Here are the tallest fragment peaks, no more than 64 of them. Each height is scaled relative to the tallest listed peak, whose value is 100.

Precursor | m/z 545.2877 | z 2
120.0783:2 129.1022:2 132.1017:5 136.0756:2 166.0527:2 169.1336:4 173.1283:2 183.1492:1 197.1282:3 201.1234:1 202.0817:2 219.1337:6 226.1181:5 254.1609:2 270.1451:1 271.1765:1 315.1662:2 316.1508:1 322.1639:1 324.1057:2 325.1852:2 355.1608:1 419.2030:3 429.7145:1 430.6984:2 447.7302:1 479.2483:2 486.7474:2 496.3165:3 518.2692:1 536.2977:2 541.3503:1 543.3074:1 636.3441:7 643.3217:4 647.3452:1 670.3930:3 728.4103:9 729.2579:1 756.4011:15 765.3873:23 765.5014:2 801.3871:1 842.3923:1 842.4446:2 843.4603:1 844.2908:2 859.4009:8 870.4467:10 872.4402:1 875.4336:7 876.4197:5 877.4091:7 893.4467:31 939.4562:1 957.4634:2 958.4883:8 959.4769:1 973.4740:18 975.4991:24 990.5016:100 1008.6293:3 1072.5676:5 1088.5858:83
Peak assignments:
y1 +L: 132.1017
y5: 636.3441
y6 +E: 765.3873
y7 +Q: 893.4467
y8 +P: 990.5016
b2 +VP: 197.1282
b3 +Q: 325.1852
y7-H2O: 875.4336
y7-NH3: 876.4197
y8-NH3: 973.4740
y8-H2O^2+: 486.7474
a2: 169.1336
int(PQ): 226.1181
int(PQE): 355.1608
Imm-F: 120.0783
Proposed peptides: {"VPQESRFNL": 0.99}
PTMs: none | Formula: C48H76N14O15 | Precursor mass error: -0.6 ppm | Intensity explained: 47% | Bond coverage: 5 of 8 | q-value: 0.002 | Species: Homo sapiens | Measured neutral mass: 1088.561 Da | Residues whose order the peaks leave open: S5-N8

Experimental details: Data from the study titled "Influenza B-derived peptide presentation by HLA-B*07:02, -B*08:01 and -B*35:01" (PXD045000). The material is from Homo sapiens. The sample: strain: C1R.B*07:02; material: B-lymphoblastoid cells; genotype: transfected with HLA-B*07:02; treatment: uninfected; extract: HLA class I peptides immunopurified with W6/32 antibody; fraction: pool 7. No enzymatic digestion preceded the measurement of these peptides. For these measurements the instrument was Q Exactive.